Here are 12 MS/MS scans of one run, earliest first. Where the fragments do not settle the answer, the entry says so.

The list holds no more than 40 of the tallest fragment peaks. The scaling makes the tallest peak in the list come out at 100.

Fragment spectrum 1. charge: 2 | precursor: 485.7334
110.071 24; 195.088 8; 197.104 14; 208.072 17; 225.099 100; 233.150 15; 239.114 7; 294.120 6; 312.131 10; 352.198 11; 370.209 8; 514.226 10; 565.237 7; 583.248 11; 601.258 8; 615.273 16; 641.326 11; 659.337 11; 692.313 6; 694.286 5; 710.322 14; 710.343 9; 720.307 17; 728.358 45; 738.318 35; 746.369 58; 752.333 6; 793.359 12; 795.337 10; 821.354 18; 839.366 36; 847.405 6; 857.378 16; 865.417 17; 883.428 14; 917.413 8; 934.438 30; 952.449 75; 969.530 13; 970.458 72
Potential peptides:
1. SHSSTTHTI	99%
Matched intensity: 69%
Bonds covered: 6 of 8
Annotated peaks: 225.099 (b2), 970.458 (parent), 746.369 (y7), 728.358 (y7-H2O), 839.366 (b8), 738.318 (b7), 110.071 (immonium H), 821.354 (b8-H2O), 720.307 (b7-H2O), 865.417 (y8-H2O), 233.150 (y2), 197.104 (a2), 710.322 (a7), 883.428 (y8), 659.337 (y6), 352.198 (y3-H2O), 583.248 (b6-H2O), 641.326 (y6-H2O), 312.131 (b3), 601.258 (b6), 370.209 (y3), 239.114 (TH internal), 294.120 (b3-H2O)

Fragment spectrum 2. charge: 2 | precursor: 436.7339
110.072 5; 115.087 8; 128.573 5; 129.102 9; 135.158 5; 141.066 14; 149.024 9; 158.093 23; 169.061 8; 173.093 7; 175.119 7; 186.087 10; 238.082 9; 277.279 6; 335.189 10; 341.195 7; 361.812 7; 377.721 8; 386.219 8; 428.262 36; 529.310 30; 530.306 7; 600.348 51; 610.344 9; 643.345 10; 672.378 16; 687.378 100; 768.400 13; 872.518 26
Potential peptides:
1. NASATPVGR	99%
Matched intensity: 61%
Bonds covered: 5 of 8
Annotated peaks: 687.378 (y7), 600.348 (y6), 428.262 (y4), 529.310 (y5), 158.093 (a2), 186.087 (b2), 335.189 (y7-H2O++), 169.061 (b2-NH3), 175.119 (y1), 173.093 (AT internal)

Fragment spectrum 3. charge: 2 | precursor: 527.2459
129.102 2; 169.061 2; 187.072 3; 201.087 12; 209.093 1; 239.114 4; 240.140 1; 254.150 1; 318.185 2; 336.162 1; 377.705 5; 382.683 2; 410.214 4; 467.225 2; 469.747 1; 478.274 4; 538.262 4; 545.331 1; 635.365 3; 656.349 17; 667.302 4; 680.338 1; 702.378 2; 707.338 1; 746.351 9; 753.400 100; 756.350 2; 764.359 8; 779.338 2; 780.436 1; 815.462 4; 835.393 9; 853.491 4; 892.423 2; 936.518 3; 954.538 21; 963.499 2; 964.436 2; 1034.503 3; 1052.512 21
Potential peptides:
1. EPAPPSQGAEA	99%
Matched intensity: 16%
Bonds covered: 5 of 10
Annotated peaks: 201.087 (y2-H2O), 835.393 (b9), 746.351 (b8-H2O), 764.359 (b8), 756.350 (y8), 964.436 (b10), 707.338 (b7), 209.093 (b2-H2O)

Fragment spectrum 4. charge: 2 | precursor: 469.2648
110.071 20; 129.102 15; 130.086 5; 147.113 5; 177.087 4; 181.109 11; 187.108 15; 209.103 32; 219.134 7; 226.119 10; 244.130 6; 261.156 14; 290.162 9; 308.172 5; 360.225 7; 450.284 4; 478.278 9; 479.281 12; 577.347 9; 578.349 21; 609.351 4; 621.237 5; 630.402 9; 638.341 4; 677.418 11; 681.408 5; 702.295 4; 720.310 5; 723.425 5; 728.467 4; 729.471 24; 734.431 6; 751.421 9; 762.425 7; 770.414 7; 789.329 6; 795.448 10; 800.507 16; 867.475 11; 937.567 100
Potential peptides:
1. AAGGPQRIPA	90%
2. HAVGIGAANK	5%
Matched intensity: 10%
Bonds covered: 4 of 9
Annotated peaks, assuming the first: 187.108 (y2), 795.448 (y8), 751.421 (b8), 681.408 (y6), 723.425 (a8), 638.341 (b7)
Looks chimeric with: HAVGIVVNK [z=2] - 147.113 (y1), 209.103 (b2), 261.156 (y2), 308.172 (b3), 360.225 (y3), 478.278 (b5), 577.347 (b6), 728.467 (y7)

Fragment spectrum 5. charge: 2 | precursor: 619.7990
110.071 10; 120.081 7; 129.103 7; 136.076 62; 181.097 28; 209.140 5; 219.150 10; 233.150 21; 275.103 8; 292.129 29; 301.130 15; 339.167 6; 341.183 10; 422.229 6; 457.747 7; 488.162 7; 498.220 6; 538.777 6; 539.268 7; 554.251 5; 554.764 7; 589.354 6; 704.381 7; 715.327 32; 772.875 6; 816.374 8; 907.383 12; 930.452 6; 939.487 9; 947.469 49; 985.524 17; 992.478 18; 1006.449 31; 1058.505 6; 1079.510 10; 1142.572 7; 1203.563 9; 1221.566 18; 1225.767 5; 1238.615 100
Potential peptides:
1. YQNEDEKVTL	99%
Matched intensity: 39%
Bonds covered: 6 of 9
Annotated peaks: 136.076 (immonium Y), 947.469 (y8), 1006.449 (b8), 292.129 (b2), 233.150 (y2), 907.383 (b7), 275.103 (b2-NH3), 488.162 (NEDE internal), 704.381 (y6), 589.354 (y5), 1058.505 (y9-NH3), 554.251 (b9++)

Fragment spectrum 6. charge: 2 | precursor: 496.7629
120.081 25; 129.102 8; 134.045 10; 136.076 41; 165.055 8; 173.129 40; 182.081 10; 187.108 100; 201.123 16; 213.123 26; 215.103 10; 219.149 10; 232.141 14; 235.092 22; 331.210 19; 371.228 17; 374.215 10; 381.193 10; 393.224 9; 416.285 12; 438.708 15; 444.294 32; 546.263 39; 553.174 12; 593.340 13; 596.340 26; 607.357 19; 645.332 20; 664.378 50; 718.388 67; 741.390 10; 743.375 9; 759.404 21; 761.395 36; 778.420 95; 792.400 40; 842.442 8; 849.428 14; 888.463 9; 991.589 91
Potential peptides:
1. SIFVGDAAGR	99%
Matched intensity: 21%
Bonds covered: 5 of 9
Annotated peaks: 792.400 (y8), 173.129 (a2), 546.263 (y6), 120.081 (immonium F), 645.332 (y7), 201.123 (b2), 232.141 (y2), 374.215 (y4), 888.463 (y9-NH3), 743.375 (b8-H2O)

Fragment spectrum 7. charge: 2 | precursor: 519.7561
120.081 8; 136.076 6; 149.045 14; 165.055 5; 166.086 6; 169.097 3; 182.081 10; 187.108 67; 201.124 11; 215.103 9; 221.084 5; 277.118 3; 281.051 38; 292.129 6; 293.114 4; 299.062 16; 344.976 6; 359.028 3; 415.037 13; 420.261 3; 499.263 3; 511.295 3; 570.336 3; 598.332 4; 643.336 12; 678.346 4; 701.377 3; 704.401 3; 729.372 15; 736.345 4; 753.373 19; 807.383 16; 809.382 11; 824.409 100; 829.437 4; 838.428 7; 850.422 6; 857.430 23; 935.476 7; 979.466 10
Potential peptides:
1. DVAGRVMQY	99%
Matched intensity: 60%
Bonds covered: 6 of 8
Annotated peaks: 824.409 (y7), 187.108 (a2), 857.430 (b8), 753.373 (y6), 807.383 (y7-NH3), 729.372 (b7), 182.081 (y1), 215.103 (b2), 136.076 (immonium Y), 292.129 (y2-H2O), 293.114 (y2-NH3), 598.332 (b6), 829.437 (a8), 736.345 (y6-NH3), 499.263 (b5), 701.377 (a7), 570.336 (a6)

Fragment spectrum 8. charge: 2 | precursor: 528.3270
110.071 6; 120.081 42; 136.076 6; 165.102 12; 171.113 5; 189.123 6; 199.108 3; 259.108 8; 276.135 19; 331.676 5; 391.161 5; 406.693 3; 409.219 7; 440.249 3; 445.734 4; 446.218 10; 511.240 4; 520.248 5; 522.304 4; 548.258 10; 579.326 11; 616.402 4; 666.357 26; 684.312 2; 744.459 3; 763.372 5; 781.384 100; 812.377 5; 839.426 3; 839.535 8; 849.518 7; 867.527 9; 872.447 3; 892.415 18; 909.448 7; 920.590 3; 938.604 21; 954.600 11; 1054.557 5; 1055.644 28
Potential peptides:
1. TPLQIKSVVA	90%
Matched intensity: 20%
Bonds covered: 5 of 9
Annotated peaks: 1055.644 (parent), 954.600 (y9), 867.527 (b8), 839.535 (y8-H2O), 849.518 (b8-H2O), 189.123 (y2), 171.113 (a2), 616.402 (y6), 440.249 (b4), 744.459 (y7), 199.108 (b2)
Looks chimeric with: FQDSGLSRF [z=2] - 276.135 (b2), 391.161 (b3), 409.219 (y3), 522.304 (y4), 579.326 (y5), 666.357 (y6), 781.384 (y7), 909.448 (y8)

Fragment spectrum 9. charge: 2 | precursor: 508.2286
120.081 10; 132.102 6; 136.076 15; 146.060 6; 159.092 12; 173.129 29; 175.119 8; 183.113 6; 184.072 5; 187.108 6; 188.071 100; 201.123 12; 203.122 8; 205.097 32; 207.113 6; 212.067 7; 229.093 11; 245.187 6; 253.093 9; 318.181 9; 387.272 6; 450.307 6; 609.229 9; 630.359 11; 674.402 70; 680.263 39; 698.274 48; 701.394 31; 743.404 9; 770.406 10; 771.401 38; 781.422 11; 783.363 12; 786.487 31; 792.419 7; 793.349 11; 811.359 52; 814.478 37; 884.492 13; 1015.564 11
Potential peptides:
1. DHEGSTALW	90%
Matched intensity: 31%
Bonds covered: 3 of 8
Annotated peaks: 811.359 (b8), 698.274 (b7), 680.263 (b7-H2O), 205.097 (y1), 159.092 (immonium W), 783.363 (a8), 793.349 (b8-H2O), 318.181 (y2), 253.093 (b2), 609.229 (b6-H2O)

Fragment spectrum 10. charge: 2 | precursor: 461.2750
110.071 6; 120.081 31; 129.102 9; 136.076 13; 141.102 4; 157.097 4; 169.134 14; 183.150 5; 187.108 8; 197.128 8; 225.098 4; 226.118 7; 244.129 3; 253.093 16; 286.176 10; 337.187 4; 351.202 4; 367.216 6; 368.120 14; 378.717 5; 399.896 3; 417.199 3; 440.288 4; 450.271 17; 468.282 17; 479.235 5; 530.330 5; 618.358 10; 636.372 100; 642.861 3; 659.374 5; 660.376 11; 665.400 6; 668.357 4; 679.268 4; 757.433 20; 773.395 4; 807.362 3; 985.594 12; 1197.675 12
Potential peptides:
1. APISVPAPVA	60%
Annotated peaks: 636.372 (b7), 450.271 (b5-H2O), 468.282 (b5), 618.358 (b7-H2O), 286.176 (y3), 141.102 (a2), 351.202 (b4-H2O), 440.288 (a5)

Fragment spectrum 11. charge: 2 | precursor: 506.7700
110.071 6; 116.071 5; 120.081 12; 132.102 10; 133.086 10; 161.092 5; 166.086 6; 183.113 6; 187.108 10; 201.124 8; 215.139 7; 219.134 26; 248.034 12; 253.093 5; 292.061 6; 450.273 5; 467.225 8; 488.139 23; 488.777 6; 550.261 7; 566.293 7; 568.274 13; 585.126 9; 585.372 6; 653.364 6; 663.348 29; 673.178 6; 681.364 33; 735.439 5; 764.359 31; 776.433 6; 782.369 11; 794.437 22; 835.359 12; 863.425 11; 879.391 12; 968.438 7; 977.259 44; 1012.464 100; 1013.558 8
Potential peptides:
1. DHTIVDTVL	99%
Matched intensity: 16%
Bonds covered: 5 of 8
Annotated peaks: 764.359 (b7-H2O), 782.369 (b7), 863.425 (b8-H2O), 132.102 (y1), 467.225 (b4), 566.293 (b5), 110.071 (immonium H), 253.093 (b2)

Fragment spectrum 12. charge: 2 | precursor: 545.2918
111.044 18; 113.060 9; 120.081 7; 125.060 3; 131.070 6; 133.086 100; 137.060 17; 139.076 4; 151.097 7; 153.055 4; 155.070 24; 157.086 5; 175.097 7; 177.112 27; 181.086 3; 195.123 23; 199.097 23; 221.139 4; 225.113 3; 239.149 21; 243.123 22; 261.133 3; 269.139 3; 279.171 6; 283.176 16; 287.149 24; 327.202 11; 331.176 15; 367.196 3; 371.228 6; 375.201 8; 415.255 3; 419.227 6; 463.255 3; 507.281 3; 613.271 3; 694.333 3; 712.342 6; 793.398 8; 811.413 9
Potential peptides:
1. YHTPNVVFI	90%
Matched intensity: 9%
Bonds covered: 3 of 8
Annotated peaks: 811.413 (b7), 793.398 (b7-H2O), 120.081 (immonium F), 279.171 (y2), 712.342 (b6), 694.333 (b6-H2O), 613.271 (b5)

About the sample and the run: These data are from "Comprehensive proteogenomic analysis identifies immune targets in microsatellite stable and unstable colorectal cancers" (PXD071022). Source species: Homo sapiens. The sample: material: primary tumor tissue (colon); clinical group: colorectal adenocarcinoma; extract: HLA class I peptides (W6/32 immunoprecipitation). Enzyme field: none; sample not digested. For these measurements the instrument was Orbitrap Ascend.